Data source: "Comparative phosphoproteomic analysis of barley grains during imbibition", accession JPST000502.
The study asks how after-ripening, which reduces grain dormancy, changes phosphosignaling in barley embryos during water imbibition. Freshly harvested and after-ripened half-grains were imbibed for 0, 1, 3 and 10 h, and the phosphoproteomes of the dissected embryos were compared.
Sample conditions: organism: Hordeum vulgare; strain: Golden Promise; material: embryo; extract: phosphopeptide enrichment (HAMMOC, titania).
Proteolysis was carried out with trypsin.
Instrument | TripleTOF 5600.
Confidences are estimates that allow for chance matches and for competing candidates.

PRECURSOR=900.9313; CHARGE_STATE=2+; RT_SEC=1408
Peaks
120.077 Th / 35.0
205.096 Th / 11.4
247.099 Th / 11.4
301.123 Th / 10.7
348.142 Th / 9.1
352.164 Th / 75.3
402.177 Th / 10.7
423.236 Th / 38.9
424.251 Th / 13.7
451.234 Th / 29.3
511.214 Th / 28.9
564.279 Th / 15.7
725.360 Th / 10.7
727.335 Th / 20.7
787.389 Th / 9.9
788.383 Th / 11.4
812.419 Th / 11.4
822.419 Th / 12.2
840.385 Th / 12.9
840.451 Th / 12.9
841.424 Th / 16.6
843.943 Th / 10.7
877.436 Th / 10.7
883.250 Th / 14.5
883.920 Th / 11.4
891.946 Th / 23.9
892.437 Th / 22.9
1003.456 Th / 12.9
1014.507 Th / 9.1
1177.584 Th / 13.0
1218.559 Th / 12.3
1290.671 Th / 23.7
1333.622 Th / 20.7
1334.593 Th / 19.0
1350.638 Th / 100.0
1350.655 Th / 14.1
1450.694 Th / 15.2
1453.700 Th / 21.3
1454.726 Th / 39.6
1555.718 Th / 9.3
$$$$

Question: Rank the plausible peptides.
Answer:
#1 FGFVPDLTHYLYTNN, probability 99%

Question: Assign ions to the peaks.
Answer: 247.099 y2, 511.214 y4, 1350.638 y11, 725.360 y12++, 205.096 b2, 352.164 b3, 451.234 b4, 877.436 b8, 1014.507 b9, 1177.584 b10, 1290.671 b11, 1453.700 b12, 1333.622 y11-NH3, 423.236 a4, 892.437 precursor-NH3++, 402.177 THY internal, 564.279 PDLTH internal, 727.335 PDLTHY internal

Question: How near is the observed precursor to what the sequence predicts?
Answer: Calculated m/z: 900.9332; error: -2.1 ppm.

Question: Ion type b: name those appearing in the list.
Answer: b2, b3, b4, b8, b9, b10, b11 and b12.

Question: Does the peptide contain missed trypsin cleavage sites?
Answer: The peptide contains none.